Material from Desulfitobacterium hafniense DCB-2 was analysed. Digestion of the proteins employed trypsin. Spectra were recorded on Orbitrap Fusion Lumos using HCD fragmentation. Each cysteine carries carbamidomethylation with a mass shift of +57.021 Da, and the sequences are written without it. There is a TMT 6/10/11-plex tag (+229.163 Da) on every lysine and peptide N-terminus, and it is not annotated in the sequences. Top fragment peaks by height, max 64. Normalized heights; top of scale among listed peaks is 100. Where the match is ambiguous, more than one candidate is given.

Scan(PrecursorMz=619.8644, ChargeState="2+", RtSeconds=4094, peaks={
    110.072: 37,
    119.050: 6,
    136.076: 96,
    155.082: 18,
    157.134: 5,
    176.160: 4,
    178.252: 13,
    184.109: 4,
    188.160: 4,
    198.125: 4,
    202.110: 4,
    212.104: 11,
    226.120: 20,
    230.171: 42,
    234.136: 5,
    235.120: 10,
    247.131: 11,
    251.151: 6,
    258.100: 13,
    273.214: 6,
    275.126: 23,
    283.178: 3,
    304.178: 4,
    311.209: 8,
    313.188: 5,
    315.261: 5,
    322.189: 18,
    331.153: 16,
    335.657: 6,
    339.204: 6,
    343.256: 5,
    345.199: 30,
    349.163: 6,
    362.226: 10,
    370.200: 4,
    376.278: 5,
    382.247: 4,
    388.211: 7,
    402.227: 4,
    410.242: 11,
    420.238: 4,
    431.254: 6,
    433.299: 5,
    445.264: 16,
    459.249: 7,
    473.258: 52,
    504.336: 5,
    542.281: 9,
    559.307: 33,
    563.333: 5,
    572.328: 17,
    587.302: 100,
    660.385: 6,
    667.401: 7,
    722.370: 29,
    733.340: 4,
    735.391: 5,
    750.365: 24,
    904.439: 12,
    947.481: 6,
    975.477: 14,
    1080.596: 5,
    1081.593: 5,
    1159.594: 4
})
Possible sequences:
1. LNDYAGK	99%
Modifications: only the fixed ones
Formula: C50[13C]8H93N11[15N]2O16
Calculated monoisotopic mass: 1237.7072 Da
Mass error: +5.7 ppm
Taxon: Desulfitobacterium hafniense
Order not fixed by the main ion series: N2-D3
Identified fragments:
ion	m/z
imm. Y	136.076
cleaved tag	230.171
a1	315.261
b1	343.256
y1	376.278
y2	433.299
y3	504.336
b3	572.328
y4	667.401
b4	735.391